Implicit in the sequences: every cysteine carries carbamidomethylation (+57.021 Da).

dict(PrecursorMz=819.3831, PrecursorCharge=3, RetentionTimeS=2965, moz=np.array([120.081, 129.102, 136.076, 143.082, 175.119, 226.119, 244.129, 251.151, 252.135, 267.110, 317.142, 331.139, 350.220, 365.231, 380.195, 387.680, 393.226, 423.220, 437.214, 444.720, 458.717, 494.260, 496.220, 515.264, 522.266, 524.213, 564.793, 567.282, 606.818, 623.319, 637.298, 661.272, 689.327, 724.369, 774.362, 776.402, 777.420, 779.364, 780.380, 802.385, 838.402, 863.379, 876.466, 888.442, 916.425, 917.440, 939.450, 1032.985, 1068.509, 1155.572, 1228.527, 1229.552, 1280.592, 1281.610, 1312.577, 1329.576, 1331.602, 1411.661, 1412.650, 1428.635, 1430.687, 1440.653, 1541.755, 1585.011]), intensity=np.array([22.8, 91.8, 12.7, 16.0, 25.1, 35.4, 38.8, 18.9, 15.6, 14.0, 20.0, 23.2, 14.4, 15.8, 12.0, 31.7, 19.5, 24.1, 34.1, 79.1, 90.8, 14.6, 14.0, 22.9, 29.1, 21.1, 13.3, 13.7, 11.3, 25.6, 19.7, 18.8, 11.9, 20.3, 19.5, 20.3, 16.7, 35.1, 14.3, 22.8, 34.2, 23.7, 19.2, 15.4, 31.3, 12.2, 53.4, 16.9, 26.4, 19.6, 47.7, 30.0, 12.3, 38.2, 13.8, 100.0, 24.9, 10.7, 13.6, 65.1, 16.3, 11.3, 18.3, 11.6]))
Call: [Acetyl]-VLHEAEGHIVTCETNTGEVYR
ID confidence: 90%
Lower-ranked matches: n/a
Modifications: acetylation on the N-terminus
Formula: C104H162N30O37S
Matched intensity: 32%
From protein: Small nuclear ribonucleoprotein Sm D3 (SNRPD3, P62318)
Taxon: Homo sapiens
Precursor neutral mass: 2455.127 Da
Order not shown by the fragments: V1-H3, E4-H8, G17-Y20
Peak labels: Imm-Y 136.08 | y1 175.12 | b4-H2O(2+) 252.14 | int(HIV) 350.22 | int(LHE) 380.20 | int(EGHI) 437.21 | y5 623.32 | y6 724.37 | y7 838.40 | b16(2+) 917.44 | y8 939.45 | y18(2+) 1032.99 | y9 1068.51 | y10 1228.53 | y11-NH3 1312.58 | y11 1329.58 | y12 1428.64 | y13 1541.76

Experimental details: Sample organism: Homo sapiens. Sample conditions: clinical group: histologically normal; time: adult; material: monocytes; extract: basic reversed-phase peptide fractionation; method: basic reversed-phase fractionation, LTQ Orbitrap Elite; fraction: 21. The peptides come from proteins digested with trypsin. Peptides were fragmented with HCD.